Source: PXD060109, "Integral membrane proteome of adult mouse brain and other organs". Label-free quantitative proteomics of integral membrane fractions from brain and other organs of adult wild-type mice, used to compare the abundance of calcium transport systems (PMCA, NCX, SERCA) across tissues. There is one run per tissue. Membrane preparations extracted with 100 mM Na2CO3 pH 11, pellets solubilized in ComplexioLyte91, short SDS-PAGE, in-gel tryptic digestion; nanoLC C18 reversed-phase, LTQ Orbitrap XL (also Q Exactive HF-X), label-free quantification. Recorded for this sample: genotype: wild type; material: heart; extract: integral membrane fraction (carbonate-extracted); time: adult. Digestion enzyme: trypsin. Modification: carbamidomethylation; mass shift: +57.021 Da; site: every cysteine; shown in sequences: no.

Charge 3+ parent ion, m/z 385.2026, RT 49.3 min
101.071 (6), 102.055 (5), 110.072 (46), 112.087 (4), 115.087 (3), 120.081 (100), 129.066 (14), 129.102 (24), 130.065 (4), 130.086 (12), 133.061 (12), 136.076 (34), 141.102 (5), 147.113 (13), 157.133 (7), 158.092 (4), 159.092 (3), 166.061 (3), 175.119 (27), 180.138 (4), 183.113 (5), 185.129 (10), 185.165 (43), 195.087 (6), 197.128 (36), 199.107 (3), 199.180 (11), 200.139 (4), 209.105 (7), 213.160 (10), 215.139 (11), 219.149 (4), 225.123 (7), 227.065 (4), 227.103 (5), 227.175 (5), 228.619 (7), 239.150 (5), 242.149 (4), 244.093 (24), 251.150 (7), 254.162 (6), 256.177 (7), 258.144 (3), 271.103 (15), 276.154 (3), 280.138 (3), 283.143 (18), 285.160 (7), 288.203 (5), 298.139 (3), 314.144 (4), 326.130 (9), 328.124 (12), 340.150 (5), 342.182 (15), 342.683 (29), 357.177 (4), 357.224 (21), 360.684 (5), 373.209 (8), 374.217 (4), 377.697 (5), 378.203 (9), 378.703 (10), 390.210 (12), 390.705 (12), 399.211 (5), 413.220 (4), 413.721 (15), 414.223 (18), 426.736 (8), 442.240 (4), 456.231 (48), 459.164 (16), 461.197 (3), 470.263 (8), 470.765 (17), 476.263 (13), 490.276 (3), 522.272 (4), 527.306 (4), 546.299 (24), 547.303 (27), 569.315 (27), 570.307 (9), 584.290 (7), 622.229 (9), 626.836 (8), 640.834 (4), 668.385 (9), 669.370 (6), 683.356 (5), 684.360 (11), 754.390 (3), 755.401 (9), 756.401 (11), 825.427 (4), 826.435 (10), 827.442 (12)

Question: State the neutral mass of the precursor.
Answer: 1152.586 Da, where the mass equals 3 times (m/z − 1.00728).

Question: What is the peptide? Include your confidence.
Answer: EIDQVIGSHR 0.98

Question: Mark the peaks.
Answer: 175.12 y1, 399.21 y3, 456.23 y4, 228.62 y4++, 569.32 y5, 285.16 y5++, 668.39 y6, 755.40 b7, 158.09 y1-NH3, 276.15 y5-H2O++, 390.21 y7-NH3++, 225.12 b2-H2O, 340.15 b3-H2O, 102.06 a1, 215.14 a2, 258.14 int. IGS, 357.18 int. IDQ, 101.07 Imm-Q, 110.07 Imm-H, 112.09 Imm-R-NH3
Another precursor seems to contribute: VLIAAHGNSLR (3+, m/z 384.23): 213.16 b2, 288.20 y2, 546.30 y5, 683.36 y6, 754.39 y7, 825.43 y8